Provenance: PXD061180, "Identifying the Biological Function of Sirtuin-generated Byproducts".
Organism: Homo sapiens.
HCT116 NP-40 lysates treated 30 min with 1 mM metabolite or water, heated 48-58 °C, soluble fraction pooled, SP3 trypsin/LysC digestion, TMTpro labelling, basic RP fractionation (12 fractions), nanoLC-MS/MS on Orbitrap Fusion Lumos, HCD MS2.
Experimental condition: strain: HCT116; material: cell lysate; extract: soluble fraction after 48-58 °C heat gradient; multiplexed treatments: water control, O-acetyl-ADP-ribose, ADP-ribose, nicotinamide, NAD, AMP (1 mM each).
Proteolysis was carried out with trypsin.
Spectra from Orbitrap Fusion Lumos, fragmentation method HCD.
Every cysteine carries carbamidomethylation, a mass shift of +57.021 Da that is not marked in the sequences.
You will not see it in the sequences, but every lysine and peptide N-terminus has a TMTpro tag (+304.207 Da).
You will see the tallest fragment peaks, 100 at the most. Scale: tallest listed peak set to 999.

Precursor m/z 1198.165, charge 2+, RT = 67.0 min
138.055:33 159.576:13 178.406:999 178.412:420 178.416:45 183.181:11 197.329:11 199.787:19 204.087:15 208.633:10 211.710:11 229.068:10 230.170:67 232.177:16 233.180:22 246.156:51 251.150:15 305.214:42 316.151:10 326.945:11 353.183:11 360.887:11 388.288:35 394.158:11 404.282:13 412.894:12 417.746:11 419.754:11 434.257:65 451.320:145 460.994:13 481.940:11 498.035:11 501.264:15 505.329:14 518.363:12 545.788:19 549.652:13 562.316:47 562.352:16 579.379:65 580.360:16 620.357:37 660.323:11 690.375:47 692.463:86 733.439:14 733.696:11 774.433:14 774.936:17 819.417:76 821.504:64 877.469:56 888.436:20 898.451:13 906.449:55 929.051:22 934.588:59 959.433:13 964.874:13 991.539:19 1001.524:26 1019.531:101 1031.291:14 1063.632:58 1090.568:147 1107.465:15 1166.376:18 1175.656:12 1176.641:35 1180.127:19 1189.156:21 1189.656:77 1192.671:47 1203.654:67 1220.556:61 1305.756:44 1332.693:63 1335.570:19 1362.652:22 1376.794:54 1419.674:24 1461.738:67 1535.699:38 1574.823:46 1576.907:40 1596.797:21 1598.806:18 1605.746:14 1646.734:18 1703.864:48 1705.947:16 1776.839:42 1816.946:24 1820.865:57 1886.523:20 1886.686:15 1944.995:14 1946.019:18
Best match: EQQESLALEELELQK
Estimated probability: 99%
Modified residues: only the fixed ones
Chemical formula: C92[13C]14H177N21[15N]4O36
Monoisotopic mass: 2394.3139 Da
Explained intensity: 39%
Cleavages seen: 14 of 14
Source protein: Golgin subfamily A member 4 (GOLGA4, Q13439)
Protein positions: 530-544
Stretches of unproven order: none
Peak identities: 305.214 tag ion; 434.257 b1; 451.320 y1; 562.316 b2; 562.352 y2-NH3; 579.379 y2; 690.375 b3; 692.463 y3; 819.417 b4; 821.504 y4; 888.436 b5-H2O; 906.449 b5; 934.588 y5; 991.539 a6; 1001.524 b6-H2O; 1019.531 b6; 1063.632 y6; 1090.568 b7; 1175.656 y7-NH3; 1189.156 p-H2O²⁺; 1189.656 p-NH3²⁺; 1192.671 y7; 1203.654 b8; 1305.756 y8; 1332.693 b9; 1376.794 y9; 1461.738 b10; 1574.823 b11; 1576.907 y11; 1703.864 b12; 1705.947 y12; 1816.946 b13; 1944.995 b14